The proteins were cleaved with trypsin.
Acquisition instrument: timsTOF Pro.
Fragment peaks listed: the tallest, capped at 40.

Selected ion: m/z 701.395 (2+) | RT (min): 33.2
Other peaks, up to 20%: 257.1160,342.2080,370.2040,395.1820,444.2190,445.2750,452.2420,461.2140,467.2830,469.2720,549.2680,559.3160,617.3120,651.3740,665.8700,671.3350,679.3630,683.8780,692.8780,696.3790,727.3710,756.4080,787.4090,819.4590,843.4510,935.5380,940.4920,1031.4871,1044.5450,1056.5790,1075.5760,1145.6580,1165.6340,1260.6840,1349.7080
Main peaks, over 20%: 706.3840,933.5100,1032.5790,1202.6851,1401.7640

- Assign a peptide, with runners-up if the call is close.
  AQGLVNIFNQAVK - 99%

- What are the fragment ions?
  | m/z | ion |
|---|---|
| 445.2750 | y4 |
| 559.3160 | y5 |
| 706.3840 | y6 |
| 819.4590 | y7 |
| 933.5100 | y8 |
| 1032.5790 | y9 |
| 1145.6580 | y10 |
| 1202.6851 | y11 |
| 665.8700 | y12^2 |
| 370.2040 | b4 |
| 469.2720 | b5 |
| 452.2420 | b5-17 |
| 679.3630 | b7-17 |
| 940.4920 | b9-17 |
| 692.8780 | prec-17^2 |
| 461.2140 | internal FNQA |